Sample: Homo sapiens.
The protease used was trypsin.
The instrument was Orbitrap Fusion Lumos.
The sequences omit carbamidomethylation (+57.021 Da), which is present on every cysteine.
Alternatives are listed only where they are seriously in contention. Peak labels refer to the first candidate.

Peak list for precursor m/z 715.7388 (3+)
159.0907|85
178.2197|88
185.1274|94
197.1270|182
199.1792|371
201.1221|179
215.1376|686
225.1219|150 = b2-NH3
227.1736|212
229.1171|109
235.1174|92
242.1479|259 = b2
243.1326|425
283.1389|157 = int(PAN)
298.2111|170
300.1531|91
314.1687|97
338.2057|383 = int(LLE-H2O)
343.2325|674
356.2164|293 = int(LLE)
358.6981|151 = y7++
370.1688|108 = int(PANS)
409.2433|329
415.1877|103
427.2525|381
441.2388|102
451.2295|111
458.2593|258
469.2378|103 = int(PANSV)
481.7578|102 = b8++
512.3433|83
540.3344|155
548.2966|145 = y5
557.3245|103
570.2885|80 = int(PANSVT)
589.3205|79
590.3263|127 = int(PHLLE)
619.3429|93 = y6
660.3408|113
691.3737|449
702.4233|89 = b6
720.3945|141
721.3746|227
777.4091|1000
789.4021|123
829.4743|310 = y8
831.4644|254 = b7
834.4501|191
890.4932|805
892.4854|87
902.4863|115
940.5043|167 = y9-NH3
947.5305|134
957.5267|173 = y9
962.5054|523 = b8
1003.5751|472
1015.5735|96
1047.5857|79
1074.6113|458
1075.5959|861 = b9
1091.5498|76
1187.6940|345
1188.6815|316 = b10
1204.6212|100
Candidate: LQPHLLEMLIQLPANSVTK (very strong, 99%)
Mods: none | Molecular formula: C97H165N25O27S | Calculated monoisotopic mass: 2144.2027 Da | Error: -3.8 ppm | Share of listed intensity explained: 32% | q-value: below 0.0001 | Protein: GPI-anchor transamidase component PIGT (PIGT, Q969N2) | Species: Homo sapiens | Precursor neutral mass: 2144.195 Da